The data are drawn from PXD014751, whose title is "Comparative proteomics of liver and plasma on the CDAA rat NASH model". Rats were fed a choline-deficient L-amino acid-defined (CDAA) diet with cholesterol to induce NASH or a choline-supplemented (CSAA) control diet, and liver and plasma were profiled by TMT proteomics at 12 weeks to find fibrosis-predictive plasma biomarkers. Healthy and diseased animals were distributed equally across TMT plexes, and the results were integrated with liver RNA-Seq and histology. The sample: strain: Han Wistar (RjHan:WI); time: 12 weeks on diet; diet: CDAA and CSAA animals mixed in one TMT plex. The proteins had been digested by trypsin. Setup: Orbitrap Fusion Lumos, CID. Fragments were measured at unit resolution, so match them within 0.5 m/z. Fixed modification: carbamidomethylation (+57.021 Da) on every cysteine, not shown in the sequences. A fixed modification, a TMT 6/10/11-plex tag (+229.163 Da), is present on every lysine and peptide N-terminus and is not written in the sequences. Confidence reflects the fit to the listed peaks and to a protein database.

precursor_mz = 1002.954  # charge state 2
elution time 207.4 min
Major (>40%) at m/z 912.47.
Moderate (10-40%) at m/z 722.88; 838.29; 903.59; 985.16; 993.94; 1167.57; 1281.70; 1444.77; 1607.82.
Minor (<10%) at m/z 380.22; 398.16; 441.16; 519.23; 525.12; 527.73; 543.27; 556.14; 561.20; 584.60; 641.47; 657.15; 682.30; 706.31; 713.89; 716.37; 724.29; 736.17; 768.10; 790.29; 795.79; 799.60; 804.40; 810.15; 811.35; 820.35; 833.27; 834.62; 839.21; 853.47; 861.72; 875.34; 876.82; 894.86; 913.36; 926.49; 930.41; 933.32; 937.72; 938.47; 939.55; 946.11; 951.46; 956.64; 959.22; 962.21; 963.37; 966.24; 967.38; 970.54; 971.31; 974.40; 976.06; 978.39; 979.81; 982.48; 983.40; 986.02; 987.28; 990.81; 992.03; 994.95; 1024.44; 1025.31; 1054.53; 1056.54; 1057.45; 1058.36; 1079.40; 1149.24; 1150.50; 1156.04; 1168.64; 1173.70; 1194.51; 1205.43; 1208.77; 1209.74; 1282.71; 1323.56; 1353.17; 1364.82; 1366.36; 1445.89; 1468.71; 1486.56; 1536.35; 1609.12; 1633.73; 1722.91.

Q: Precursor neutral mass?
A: The calculation (m/z − 1.00728) × 2 returns 2003.893 Da.

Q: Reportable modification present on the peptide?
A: No, nothing to report.

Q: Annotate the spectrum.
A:
1167.57 → b8
1444.77 → b10
838.29 → y6
1607.82 → b11
993.94 → p-H2O++
1281.70 → b9
1054.53 → b7
1722.91 → b12
811.35 → b5
543.27 → y4-H2O
561.20 → y4
380.22 → y3-H2O
1194.51 → y9
820.35 → y6-H2O
724.29 → y5
926.49 → b6
951.46 → y7
1323.56 → y10
519.23 → b3
1486.56 → y11
1079.40 → y8
1445.89 → b10 13C
706.31 → y5-H2O
839.21 → y6 13C
1168.64 → b8 13C
1282.71 → b9 13C

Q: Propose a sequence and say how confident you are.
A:
  AAFYEDQINYYDTY, 99%

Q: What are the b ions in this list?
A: b3, b5, b6, b7, b8, b9, b10, b11 and b12.